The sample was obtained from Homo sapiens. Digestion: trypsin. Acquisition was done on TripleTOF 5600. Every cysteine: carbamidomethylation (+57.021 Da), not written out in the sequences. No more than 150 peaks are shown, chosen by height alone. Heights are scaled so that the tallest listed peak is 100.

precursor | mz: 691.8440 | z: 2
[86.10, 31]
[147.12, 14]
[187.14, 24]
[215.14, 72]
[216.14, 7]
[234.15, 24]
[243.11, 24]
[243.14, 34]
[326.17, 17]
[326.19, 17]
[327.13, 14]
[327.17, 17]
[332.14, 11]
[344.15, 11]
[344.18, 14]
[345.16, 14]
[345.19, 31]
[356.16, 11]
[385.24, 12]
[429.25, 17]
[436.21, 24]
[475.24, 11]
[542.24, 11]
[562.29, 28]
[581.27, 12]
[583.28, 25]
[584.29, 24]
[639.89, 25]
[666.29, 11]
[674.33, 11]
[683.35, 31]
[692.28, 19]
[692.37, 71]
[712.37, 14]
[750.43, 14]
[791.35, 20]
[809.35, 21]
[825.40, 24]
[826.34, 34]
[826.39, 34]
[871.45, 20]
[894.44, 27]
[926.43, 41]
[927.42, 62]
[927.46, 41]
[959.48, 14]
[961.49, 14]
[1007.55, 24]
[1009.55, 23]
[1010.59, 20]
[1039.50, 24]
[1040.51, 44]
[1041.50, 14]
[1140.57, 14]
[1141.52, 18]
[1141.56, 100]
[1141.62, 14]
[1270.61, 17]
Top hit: LETLTNQFSDSK
Conf.: 99%
Alternative assignments: none close
Precursor error: +0.7 ppm
Backbone bonds with an ion: 8 of 11
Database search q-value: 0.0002
Residues the ladder does not order: L1-E2, T5-N6, S9-D10
Annotated peaks: y1+ 147.12, y2+ 234.15, y4+ 436.21, y5+ 583.28, y6++ 356.16, y8+ 926.43, y9+ 1039.50, y10+ 1140.57, b2+ 243.14, b3+ 344.18, b3-H2O+ 326.17, a2+ 215.14, imm(L/I) 86.10